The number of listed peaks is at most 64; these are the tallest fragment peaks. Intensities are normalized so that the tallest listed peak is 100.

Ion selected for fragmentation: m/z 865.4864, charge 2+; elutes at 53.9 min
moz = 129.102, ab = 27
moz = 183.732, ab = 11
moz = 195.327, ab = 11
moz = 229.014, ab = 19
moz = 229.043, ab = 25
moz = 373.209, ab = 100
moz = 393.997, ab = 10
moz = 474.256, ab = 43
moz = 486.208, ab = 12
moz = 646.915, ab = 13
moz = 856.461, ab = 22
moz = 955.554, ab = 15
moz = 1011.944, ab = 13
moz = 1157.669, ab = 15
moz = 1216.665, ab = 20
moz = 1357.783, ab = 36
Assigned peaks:
373.209: y3 +PEK
474.256: y4 +T
1216.665: y11
955.554: b9
1157.669: b11 +TT
1357.783: b13 +VT
129.102: y1-H2O
Proposed sequence: KGISQTNLITTVTPEK, 90%
Mass error: -2.3 ppm | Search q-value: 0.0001 | Protein match: Band 4.1-like protein 3 (EPB41L3, Q9Y2J2) | Position in protein: 457-472 | Stretches of unproven order: K1-Q5, T6-I9, P14-K16

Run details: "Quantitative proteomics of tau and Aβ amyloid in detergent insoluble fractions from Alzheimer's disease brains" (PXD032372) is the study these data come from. Sample organism: Homo sapiens. Recorded for this sample: material: frontal cortex; clinical group: Alzheimer's disease. Protein cleavage by Lys-N. Data were collected with HCD fragmentation on Orbitrap Eclipse.